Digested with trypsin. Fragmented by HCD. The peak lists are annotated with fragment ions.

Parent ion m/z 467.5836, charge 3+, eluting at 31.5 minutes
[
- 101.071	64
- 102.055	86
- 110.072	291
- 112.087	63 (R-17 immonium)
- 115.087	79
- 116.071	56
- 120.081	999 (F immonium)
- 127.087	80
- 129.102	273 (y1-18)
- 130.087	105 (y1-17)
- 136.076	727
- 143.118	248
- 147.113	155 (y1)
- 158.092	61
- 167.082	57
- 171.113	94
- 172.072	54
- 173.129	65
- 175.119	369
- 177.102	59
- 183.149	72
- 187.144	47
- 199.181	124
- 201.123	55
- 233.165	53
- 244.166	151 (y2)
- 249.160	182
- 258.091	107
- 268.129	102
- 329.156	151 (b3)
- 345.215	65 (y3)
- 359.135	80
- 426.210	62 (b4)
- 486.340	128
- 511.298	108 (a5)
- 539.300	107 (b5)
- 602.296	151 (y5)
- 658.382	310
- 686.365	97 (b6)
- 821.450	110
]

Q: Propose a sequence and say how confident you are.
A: GRDPLFLPC(cam)TPK [0.99]

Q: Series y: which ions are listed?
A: y1, y2, y3 and y5.

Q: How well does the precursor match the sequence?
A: Against the calculated m/z of 467.5833, the error is +0.5 ppm.

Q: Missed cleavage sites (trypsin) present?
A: Missed after R2; count 1.

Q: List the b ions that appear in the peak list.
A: b3, b4, b5 and b6.